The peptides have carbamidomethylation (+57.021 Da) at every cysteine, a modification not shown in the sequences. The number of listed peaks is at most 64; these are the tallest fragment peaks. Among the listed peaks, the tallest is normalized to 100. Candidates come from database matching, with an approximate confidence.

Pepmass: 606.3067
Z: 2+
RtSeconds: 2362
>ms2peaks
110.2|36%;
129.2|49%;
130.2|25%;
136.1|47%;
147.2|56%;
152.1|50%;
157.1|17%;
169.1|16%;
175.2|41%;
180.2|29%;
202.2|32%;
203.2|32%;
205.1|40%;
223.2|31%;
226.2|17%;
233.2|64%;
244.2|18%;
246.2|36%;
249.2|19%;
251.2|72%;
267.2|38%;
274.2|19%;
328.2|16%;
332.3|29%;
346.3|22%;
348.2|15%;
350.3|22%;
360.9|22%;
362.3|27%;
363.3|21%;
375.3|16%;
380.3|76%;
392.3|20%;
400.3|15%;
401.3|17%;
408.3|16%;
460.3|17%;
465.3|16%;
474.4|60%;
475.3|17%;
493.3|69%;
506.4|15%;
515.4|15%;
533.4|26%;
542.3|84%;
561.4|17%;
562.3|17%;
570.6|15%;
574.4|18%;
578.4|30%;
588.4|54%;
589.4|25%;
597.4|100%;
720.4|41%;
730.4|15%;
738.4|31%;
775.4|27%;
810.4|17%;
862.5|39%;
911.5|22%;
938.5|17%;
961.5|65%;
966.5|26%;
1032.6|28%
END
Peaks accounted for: 147.2 y1, 246.2 y2, 474.4 y4, 561.4 y5, 862.5 y8, 961.5 y9, 1032.6 y10, 180.2 b1, 251.2 b2, 350.3 b3, 738.4 b7, 966.5 b9, 129.2 y1-H2O, 233.2 b2-H2O, 720.4 b7-H2O, 152.1 a1, 223.2 a2, 938.5 a9, 597.4 p-H2O 2+, 110.2 imm. H, 475.3 y4 iso1
Rank 1: (ac)-HAVTEASPMVK
How sure: 80%
Measured neutral mass: 1210.599 Da

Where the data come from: Sample details: organism: Salmonella enterica serovar Typhimurium; material: cells; medium: M9CA medium with glucose. Digested with trypsin. The experiment used Orbitrap Fusion Lumos as its mass spectrometer. Fragment m/z values are accurate only to about 0.5.